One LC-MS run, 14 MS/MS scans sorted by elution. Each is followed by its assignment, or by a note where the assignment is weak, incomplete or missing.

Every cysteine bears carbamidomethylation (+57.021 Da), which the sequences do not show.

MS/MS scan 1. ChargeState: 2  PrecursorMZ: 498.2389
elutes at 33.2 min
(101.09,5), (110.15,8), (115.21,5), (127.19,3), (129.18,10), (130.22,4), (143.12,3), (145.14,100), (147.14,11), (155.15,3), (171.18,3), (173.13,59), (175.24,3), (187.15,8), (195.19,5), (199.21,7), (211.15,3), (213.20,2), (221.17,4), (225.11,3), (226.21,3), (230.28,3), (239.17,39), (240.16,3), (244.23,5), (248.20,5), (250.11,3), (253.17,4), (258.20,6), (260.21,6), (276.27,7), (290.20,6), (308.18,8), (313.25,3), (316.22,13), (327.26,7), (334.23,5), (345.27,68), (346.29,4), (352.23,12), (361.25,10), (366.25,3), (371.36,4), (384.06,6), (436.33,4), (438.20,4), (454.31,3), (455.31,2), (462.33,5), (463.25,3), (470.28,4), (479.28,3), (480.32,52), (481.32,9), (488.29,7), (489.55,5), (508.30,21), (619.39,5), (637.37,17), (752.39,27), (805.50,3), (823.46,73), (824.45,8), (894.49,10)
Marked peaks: 147.14 [y_1] | 248.20 [y_2] | 345.27 [y_3] | 508.30 [y_4] | 637.37 [y_5] | 752.39 [y_6] | 823.46 [y_7] | 894.49 [y_8] | 173.13 [b_2] | 244.23 [b_3] | 488.29 [b_5] | 129.18 [y_1-H2O] | 230.28 [y_2-H2O] | 327.26 [y_3-H2O] | 619.39 [y_5-H2O] | 805.50 [y_7-H2O] | 155.15 [b_2-H2O] | 226.21 [b_3-H2O] | 470.28 [b_5-H2O] | 145.14 [a_2] | 824.45 [y_7 13C]
Leading candidate: TAADEYPTK
Certainty: 0.99
Close rivals: none in contention
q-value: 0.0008 | Neutral mass: 994.463 Da | Order not fixed by the main ion series: none

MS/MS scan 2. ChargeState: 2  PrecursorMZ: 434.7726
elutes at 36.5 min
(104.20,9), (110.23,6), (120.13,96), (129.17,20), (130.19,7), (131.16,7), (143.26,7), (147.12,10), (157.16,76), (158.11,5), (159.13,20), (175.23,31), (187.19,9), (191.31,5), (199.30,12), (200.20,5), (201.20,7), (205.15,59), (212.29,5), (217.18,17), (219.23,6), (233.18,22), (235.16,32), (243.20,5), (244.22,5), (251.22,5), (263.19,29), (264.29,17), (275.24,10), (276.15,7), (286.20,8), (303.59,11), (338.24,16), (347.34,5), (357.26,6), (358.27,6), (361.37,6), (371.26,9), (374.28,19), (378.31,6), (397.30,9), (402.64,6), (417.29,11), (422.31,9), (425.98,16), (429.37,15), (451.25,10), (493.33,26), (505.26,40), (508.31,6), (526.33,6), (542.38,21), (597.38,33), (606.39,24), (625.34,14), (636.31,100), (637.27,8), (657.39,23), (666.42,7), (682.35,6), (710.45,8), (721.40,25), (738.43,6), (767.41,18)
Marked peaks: 175.23 [y_1] | 597.38 [y_5] | 371.26 [b_3] | 157.16 [y_1-H2O] | 129.17 [a_1] | 244.22 [a_2] | 666.42 [a_6] | 425.98 [parent-H2O^2+]
Leading candidate: RDVLLPR
Certainty: 0.70
Close rivals: none in contention
Neutral mass: 867.531 Da

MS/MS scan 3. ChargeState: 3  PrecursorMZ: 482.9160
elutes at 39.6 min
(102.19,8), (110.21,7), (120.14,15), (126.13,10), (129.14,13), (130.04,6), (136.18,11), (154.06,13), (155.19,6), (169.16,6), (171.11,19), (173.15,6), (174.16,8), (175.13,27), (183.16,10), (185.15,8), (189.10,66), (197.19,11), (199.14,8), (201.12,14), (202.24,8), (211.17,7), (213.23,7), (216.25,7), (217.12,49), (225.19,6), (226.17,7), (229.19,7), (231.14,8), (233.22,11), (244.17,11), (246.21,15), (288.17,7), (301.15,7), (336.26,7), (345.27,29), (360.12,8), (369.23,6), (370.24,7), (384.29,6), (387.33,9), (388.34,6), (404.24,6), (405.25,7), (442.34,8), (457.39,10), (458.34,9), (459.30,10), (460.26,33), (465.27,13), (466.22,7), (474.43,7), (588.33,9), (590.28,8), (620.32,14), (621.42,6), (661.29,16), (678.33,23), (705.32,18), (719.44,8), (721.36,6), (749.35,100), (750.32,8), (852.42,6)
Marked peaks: 457.39 [y_4] | 229.19 [y_4^2+] | 620.32 [y_5] | 719.44 [y_6] | 360.12 [y_6^2+] | 460.26 [y_8^2+] | 301.15 [b_3] | 129.14 [y_1-H2O] | 405.25 [b_8-H2O^2+] | 216.25 [a_2] | 244.17 [y_2 or b_2] | 136.18 [Y immonium] | 621.42 [y_5 13C]
Leading candidate: NEGVQAEVYGRPK
Certainty: 0.90
Close rivals: none in contention
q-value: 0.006 | Neutral mass: 1445.726 Da | Order not fixed by the main ion series: N1-G3, V4-Q5, A6-E7, G10-K13

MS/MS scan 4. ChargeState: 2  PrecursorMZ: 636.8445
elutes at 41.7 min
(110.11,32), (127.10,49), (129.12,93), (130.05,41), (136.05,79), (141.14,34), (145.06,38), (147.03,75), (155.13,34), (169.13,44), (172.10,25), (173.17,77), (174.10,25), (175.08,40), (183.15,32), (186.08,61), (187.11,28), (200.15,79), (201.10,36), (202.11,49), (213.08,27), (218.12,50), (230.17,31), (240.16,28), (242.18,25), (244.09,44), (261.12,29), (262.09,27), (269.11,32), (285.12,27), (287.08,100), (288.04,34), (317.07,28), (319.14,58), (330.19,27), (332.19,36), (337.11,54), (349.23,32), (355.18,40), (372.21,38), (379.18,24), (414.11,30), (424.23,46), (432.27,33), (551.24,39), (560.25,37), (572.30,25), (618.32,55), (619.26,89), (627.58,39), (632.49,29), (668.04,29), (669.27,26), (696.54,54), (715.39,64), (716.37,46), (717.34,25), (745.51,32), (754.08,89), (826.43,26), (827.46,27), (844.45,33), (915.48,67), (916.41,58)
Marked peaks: 147.03 [y_1] | 618.32 [y_6] | 715.39 [y_7] | 202.11 [b_2] | 317.07 [b_3] | 129.12 [y_1-H2O] | 242.18 [y_2-H2O] | 330.19 [y_3-NH3] | 826.43 [y_8-NH3] | 827.46 [a_8] | 627.58 [parent-H2O^2+]
Leading candidate: NSDIQPTVASLK
Certainty: 0.90
Close rivals: none in contention
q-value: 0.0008 | Neutral mass: 1271.674 Da | Order not fixed by the main ion series: N1-S2, I4-Q5, T7-L11

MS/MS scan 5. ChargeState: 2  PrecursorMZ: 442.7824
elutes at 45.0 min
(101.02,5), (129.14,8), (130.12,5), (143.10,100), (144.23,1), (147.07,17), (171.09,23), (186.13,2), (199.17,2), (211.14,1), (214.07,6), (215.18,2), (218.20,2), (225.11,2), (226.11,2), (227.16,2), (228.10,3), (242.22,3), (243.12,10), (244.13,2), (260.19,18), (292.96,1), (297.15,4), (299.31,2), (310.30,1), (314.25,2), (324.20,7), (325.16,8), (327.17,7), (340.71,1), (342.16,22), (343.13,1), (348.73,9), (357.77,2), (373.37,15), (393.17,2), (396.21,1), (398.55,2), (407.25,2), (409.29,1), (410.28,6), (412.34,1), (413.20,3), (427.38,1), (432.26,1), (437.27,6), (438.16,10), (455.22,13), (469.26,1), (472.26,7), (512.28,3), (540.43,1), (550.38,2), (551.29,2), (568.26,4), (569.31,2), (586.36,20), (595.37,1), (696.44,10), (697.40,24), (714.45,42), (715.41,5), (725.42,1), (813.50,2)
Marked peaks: 147.07 [y_1] | 260.19 [y_2] | 373.37 [y_3] | 472.26 [y_4] | 586.36 [y_5] | 714.45 [y_6] | 813.50 [y_7] | 171.09 [b_2] | 413.20 [b_4] | 512.28 [b_5] | 129.14 [y_1-H2O] | 242.22 [y_2-H2O] | 243.12 [y_2-NH3] | 455.22 [y_4-NH3] | 696.44 [y_6-H2O] | 697.40 [y_6-NH3] | 143.10 [a_2] | 715.41 [y_6 13C]
Leading candidate: AVQNVILK
Certainty: 0.99
Close rivals: none in contention
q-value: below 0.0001 | Neutral mass: 883.550 Da | Order not fixed by the main ion series: none

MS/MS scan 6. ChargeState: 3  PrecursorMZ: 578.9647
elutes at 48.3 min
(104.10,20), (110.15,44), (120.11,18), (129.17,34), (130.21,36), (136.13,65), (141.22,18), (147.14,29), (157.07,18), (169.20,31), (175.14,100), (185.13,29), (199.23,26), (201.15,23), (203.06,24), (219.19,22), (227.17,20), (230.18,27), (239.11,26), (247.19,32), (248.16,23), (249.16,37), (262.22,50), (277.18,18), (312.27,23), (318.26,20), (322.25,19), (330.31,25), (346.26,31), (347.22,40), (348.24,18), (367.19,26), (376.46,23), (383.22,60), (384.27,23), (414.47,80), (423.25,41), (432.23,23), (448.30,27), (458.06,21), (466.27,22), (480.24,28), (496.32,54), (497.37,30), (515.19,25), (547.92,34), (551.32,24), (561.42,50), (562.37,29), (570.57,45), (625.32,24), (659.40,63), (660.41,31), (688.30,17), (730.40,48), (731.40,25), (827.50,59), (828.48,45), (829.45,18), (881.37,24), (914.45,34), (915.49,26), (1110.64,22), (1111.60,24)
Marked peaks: 175.14 [y_1] | 312.27 [y_2] | 383.22 [y_3] | 496.32 [y_4] | 659.40 [y_5] | 330.31 [y_5^2+] | 730.40 [y_6] | 827.50 [y_7] | 414.47 [y_7^2+] | 914.45 [y_8] | 458.06 [y_8^2+] | 1110.64 [y_10] | 203.06 [b_2] | 625.32 [b_6] | 185.13 [b_2-H2O] | 157.07 [y_1-H2O or y_2^2+] | 104.10 [M immonium] | 110.15 [H immonium] | 136.13 [Y immonium] | 660.41 [y_5 13C] | 731.40 [y_6 13C] | 915.49 [y_8 13C]
Leading candidate: MAPSHTPVSPAYLAHR
Certainty: 0.99
Close rivals: none in contention
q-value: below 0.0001 | Neutral mass: 1733.872 Da | Order not fixed by the main ion series: M1-A2, P3-T6, P7-V8

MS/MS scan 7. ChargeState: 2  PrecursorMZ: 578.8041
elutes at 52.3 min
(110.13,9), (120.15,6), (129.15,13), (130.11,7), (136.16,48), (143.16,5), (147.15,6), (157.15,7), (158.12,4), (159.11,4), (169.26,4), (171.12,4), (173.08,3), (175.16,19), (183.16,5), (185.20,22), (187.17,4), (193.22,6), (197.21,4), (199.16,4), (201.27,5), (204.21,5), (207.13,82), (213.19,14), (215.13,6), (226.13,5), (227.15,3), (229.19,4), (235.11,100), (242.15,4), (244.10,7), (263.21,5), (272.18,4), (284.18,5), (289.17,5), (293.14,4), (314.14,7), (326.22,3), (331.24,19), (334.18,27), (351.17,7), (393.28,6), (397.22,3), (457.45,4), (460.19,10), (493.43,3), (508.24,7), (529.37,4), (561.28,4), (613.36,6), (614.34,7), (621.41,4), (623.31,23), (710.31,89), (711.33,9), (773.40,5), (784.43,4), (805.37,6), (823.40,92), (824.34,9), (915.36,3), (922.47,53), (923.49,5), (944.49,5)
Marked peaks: 175.16 [y_1] | 331.24 [y_3] | 460.19 [y_4] | 623.31 [y_5] | 710.31 [y_6] | 823.40 [y_7] | 922.47 [y_8] | 235.11 [b_2] | 334.18 [b_3] | 157.15 [y_1-H2O] | 314.14 [y_3-NH3] | 805.37 [y_7-H2O] | 207.13 [a_2] | 136.16 [Y immonium] | 711.33 [y_6 13C] | 824.34 [y_7 13C] | 923.49 [y_8 13C]
Leading candidate: AYVLSYEGVR
Certainty: 0.99
Close rivals: none in contention
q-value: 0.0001 | Neutral mass: 1155.594 Da | Order not fixed by the main ion series: A1-Y2, G8-V9

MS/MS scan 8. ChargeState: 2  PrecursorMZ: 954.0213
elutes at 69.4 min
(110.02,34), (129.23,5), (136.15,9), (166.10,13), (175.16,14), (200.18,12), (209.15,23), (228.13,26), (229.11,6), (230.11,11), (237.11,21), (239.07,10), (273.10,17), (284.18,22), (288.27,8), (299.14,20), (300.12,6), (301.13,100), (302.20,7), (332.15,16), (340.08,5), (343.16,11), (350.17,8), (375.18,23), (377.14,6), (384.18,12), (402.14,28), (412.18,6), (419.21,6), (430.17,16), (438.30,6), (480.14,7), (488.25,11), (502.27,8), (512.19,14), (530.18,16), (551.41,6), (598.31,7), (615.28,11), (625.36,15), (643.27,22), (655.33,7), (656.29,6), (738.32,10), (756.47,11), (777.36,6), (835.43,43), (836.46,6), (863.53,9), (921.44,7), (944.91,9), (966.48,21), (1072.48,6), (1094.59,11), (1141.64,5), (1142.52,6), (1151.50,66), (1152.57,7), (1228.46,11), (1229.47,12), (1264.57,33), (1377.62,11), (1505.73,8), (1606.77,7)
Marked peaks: 175.16 [y_1] | 288.27 [y_2] | 375.18 [y_3] | 488.25 [y_4] | 625.36 [y_5] | 835.43 [y_7] | 966.48 [y_8] | 1094.59 [y_9] | 1151.50 [y_10] | 1377.62 [y_12] | 1505.73 [y_13] | 1606.77 [y_14] | 301.13 [b_2] | 402.14 [b_3] | 530.18 [b_4] | 643.27 [b_5] | 756.47 [b_6] | 1072.48 [b_9] | 863.53 [y_15-H2O^2+] | 384.18 [b_3-H2O] | 512.19 [b_4-H2O] | 273.10 [a_2] | 502.27 [a_4] | 615.28 [a_5] | 738.32 [b_6-H2O or y_6] | 1264.57 [y_11 or b_11-H2O] | 944.91 [parent-H2O^2+] | 110.02 [H immonium] | 836.46 [y_7 13C]
Leading candidate: YHTQLLGQMPLHISLR
Certainty: 0.99
Close rivals: none in contention
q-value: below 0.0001 | Neutral mass: 1906.028 Da | Order not fixed by the main ion series: Y1-H2, P10-L11

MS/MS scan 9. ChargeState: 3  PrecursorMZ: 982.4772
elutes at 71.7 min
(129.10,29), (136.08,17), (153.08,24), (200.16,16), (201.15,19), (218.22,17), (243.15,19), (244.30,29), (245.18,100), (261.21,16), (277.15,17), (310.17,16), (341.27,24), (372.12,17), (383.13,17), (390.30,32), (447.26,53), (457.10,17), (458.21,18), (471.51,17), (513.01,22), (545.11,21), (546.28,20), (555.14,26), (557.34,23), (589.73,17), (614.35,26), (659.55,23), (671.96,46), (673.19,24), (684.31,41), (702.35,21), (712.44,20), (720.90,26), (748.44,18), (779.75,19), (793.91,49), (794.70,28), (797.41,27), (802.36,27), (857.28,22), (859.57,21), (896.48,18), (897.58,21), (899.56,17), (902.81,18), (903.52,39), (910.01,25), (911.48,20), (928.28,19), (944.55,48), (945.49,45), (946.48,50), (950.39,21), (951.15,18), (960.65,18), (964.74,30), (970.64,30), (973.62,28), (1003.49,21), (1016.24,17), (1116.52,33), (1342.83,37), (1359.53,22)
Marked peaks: 218.22 [y_2] | 447.26 [y_4] | 659.55 [y_6] | 903.52 [y_8] | 1116.52 [y_10] | 1342.83 [y_12] | 671.96 [y_12^2+] | 793.91 [y_14^2+] | 555.14 [b_5] | 970.64 [b_9] | 802.36 [b_14^2+] | 129.10 [y_1-H2O] | 200.16 [y_2-H2O] | 712.44 [a_7] | 201.15 [a_2 or y_2-NH3] | 1359.53 [b_12 or y_24^2+] | 136.08 [Y immonium]
Leading candidate: IDKPTANETPYEPM(ox)PENVDEIVTQAK
Certainty: 0.90
Close rivals: none in contention
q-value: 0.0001 | Neutral mass: 2944.410 Da | Order not fixed by the main ion series: I1-T5, A6-T9, P10-E12, P13-M14, P15-E16, N17-V18, D19-E20, I21-V22, T23-Q24, A25-K26

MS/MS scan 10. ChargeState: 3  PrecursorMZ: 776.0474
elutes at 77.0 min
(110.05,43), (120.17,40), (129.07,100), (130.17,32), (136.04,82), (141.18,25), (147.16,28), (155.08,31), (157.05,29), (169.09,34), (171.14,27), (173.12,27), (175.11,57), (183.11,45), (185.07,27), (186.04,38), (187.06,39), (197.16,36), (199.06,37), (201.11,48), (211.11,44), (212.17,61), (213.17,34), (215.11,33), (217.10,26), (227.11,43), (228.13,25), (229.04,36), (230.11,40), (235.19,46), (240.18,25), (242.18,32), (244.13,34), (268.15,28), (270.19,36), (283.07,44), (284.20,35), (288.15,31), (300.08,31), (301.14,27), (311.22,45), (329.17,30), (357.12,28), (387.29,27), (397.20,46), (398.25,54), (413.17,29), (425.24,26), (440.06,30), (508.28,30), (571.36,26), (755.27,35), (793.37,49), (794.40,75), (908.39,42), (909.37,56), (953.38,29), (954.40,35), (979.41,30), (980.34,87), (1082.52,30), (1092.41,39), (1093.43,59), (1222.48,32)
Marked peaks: 175.11 [y_1] | 387.29 [y_3] | 794.40 [y_6] | 909.37 [y_7] | 187.06 [b_2] | 157.05 [y_1-H2O] | 268.15 [b_3-H2O] | 136.04 [Y immonium]
Leading candidate: EGVYNANLLTSPASDEYDLVR
Certainty: 0.90
Close rivals: none in contention
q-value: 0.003 | Neutral mass: 2325.120 Da | Order not fixed by the main ion series: E1-G2, V3-S14, E16-D18, L19-V20

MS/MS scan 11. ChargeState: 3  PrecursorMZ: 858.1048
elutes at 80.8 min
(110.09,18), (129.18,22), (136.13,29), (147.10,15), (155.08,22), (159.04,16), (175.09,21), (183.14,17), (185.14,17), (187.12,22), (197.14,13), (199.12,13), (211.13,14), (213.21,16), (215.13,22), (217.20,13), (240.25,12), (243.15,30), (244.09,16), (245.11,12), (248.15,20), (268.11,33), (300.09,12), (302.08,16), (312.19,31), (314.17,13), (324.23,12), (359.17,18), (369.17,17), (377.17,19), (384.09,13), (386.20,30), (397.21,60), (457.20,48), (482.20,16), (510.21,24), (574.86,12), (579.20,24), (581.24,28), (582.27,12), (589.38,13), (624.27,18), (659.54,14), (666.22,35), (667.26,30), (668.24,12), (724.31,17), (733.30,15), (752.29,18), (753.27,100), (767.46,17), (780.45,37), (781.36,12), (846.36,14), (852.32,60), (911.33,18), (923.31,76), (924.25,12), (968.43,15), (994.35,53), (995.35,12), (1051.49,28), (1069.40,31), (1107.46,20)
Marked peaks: 147.10 [y_1] | 248.15 [y_2] | 377.17 [y_3] | 579.20 [y_5] | 666.22 [y_6] | 753.27 [y_7] | 852.32 [y_8] | 923.31 [y_9] | 994.35 [y_10] | 1107.46 [y_11] | 752.29 [y_15^2+] | 386.20 [b_3] | 457.20 [b_4] | 780.45 [b_7] | 911.33 [b_8] | 968.43 [b_9] | 1069.40 [b_10] | 733.30 [b_14^2+] | 359.17 [y_3-H2O] | 1051.49 [b_10-H2O] | 724.31 [b_14-H2O^2+] | 110.09 [H immonium] | 781.36 [b_7 13C] | 924.25 [y_9 13C] | 995.35 [y_10 13C]
Leading candidate: TFHAPLIMGTPGLELAAVSSSDETK
Certainty: 0.99
Close rivals: none in contention
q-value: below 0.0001 | Neutral mass: 2571.293 Da | Order not fixed by the main ion series: T1-H3, P5-I7, P11-E14, S21-D22

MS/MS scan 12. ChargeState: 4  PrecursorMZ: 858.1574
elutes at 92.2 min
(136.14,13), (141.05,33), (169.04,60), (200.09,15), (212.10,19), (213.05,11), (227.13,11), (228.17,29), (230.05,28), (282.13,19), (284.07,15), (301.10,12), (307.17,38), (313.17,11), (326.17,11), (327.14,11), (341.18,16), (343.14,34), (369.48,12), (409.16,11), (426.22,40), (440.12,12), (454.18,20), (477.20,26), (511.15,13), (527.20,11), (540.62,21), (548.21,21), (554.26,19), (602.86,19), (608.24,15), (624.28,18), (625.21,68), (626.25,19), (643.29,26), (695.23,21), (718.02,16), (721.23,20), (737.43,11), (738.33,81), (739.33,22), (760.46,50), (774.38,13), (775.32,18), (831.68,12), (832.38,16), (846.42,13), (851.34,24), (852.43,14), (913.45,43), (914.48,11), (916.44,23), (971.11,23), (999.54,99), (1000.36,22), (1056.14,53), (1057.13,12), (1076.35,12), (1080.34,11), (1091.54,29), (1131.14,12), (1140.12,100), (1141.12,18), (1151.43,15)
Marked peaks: 307.17 [y_2] | 477.20 [y_4] | 548.21 [y_5] | 695.23 [y_6] | 832.38 [y_7] | 602.86 [y_10^2+] | 775.32 [y_13^2+] | 913.45 [y_15^2+] | 971.11 [y_16^2+] | 999.54 [y_17^2+] | 1091.54 [y_19^2+] | 1140.12 [y_20^2+] | 760.46 [y_20^3+] | 212.10 [b_2] | 327.14 [b_3] | 426.22 [b_4] | 554.26 [b_5] | 625.21 [b_6] | 738.33 [b_7] | 851.34 [b_8] | 1080.34 [b_10] | 1151.43 [b_11] | 1131.14 [y_20-H2O^2+] | 409.16 [b_4-NH3] | 608.24 [b_6-NH3] | 1056.14 [b_20^2+ or y_18^2+] | 136.14 [Y immonium] | 626.25 [b_6 13C] | 739.33 [b_7 13C] | 852.43 [b_8 13C]
Leading candidate: NPDVQALLNDAPALGDYLDDDSREHFAGLCK
Certainty: 0.99
Close rivals: none in contention
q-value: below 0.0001 | Neutral mass: 3428.600 Da | Order not fixed by the main ion series: N1-P2, N9-D10, A13-L14, Y17-L18, S22-E24, G28-L29, C30-K31

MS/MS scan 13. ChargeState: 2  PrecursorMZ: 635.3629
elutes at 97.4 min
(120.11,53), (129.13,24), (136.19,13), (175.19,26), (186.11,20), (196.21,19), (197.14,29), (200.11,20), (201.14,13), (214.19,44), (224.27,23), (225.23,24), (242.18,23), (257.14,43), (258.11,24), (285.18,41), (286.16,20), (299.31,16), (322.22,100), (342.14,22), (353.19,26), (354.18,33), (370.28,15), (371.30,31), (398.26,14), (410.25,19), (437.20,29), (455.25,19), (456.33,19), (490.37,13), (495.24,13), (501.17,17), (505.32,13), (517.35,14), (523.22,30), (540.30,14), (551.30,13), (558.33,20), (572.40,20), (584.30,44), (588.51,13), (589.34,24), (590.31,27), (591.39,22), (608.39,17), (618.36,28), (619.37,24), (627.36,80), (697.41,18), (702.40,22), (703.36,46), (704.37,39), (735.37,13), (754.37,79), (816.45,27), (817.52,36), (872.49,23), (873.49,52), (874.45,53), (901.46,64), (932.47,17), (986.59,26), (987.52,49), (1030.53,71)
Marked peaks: 175.19 [y_1] | 589.34 [y_5] | 702.40 [y_6] | 872.49 [y_8] | 129.13 [b_2] | 186.11 [b_3] | 285.18 [b_4] | 398.26 [b_5] | 455.25 [b_6] | 257.14 [a_4] | 370.28 [a_5] | 437.20 [b_6-H2O or y_8^2+]
Leading candidate: AGGVLGILGELDR
Certainty: 0.90
Close rivals: none in contention
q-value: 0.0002 | Neutral mass: 1268.711 Da | Order not fixed by the main ion series: A1-G2, G9-D12

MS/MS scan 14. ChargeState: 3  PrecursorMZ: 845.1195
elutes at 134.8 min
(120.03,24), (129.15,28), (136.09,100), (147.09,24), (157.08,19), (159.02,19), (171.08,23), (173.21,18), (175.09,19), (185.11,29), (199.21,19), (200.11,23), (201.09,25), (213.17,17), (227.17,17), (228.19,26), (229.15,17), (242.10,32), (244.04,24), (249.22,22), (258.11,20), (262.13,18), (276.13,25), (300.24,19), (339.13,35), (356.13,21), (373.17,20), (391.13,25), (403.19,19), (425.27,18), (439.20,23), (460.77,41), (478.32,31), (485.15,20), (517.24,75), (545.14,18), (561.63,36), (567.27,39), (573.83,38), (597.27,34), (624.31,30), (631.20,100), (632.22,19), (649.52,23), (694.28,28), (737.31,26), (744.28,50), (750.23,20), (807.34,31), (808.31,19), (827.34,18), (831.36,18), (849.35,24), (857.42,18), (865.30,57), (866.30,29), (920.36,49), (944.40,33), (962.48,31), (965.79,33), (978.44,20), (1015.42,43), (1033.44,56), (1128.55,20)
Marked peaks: 147.09 [y_1] | 276.13 [y_2] | 631.20 [y_5] | 744.28 [y_6] | 857.42 [y_7] | 944.40 [y_8] | 1015.42 [y_9] | 1128.55 [y_10] | 597.27 [b_6] | 920.36 [b_9] | 460.77 [b_9^2+] | 1033.44 [b_10] | 517.24 [b_10^2+] | 573.83 [b_11^2+] | 624.31 [b_12^2+] | 258.11 [y_2-H2O] | 807.34 [y_15^2+ or b_8] | 632.22 [y_5 13C]
Leading candidate: GDHAESPLLLITSAIASILPEEEK
Certainty: 0.99
Close rivals: none in contention
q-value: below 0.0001 | Neutral mass: 2532.337 Da | Order not fixed by the main ion series: G1-S6, P7-L9, S13-A14, P20-E22

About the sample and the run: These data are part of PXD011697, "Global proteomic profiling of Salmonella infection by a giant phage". The biological source of the sample is Salmonella phage SPN3US. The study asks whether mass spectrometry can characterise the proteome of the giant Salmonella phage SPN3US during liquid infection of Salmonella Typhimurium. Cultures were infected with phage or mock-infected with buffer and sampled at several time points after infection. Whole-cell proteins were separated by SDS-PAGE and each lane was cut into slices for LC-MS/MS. Digestion was done with trypsin. MS used: Orbitrap Fusion Lumos. Fragment tolerance: 0.5 m/z.